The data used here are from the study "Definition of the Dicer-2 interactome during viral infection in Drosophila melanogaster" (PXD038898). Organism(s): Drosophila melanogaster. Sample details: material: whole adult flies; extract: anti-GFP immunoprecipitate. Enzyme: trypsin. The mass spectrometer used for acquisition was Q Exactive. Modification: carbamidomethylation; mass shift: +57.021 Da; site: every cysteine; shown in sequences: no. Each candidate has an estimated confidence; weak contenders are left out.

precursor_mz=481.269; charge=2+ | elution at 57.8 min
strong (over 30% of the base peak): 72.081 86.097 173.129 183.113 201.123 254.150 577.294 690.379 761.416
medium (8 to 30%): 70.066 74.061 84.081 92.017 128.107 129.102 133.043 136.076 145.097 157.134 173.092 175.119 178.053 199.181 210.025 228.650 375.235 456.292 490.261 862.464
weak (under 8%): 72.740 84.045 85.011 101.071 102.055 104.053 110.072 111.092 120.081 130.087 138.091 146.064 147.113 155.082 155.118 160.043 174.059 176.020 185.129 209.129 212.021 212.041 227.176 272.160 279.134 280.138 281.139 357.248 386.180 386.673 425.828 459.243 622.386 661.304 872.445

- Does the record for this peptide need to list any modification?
  No, there is none to report.

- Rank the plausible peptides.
  VTAISDSLR 0.99

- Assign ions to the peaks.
  imm. V (72.081); imm. T (74.061); imm. L/I (86.097); internal-TA-CO (145.097); internal-TA-H2O (155.082); internal-AI-CO (157.134); internal-TA (173.092); a2 (173.129); y1 (175.119); b2-H2O (183.113); internal-AI (185.129); b2 (201.123); b3-H2O (254.150); b3 (272.160); y3 (375.235); y4 (490.261); y5 (577.294); y6 (690.379); y7 (761.416); y8 (862.464)

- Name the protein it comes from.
  GH06923p (Reps, Q8MQS4), residues 810 to 818.

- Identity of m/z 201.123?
  m/z 201.123, ion b2, the first 2 residues (VT), charge 1+.

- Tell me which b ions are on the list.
  b2 and b3.

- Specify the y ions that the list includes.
  y1, y3, y4, y5, y6, y7 and y8.